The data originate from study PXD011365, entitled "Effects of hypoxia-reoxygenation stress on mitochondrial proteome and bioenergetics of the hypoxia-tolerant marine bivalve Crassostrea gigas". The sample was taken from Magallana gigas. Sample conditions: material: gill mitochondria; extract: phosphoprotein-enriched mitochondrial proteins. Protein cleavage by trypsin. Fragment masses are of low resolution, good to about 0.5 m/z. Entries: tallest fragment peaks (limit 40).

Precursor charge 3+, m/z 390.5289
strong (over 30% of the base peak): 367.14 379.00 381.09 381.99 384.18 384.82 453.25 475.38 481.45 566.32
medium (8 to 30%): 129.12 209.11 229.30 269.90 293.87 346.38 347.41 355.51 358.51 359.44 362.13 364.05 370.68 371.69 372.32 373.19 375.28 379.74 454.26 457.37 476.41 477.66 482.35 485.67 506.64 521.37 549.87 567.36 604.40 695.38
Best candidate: AHDELEEAKK
Chance of being right: 0.90
Molecular formula: C49H80N14O19; Calculated mass: 1168.5724 Da; Share of listed intensity explained: 49%; Measured neutral mass: 1168.565 Da
Peak assignments:
  129.12 y1-H2O
  209.11 b2
  346.38 y3
  359.44 y6 2+
  367.14 y9 3+
  384.82 p-H2O 3+
  453.25 b4
  454.26 b4 isotope
  457.37 y4-H2O
  475.38 y4
  481.45 y8 2+
  549.87 y9 2+
  566.32 b5
  567.36 b5 isotope
  604.40 y5
  695.38 b6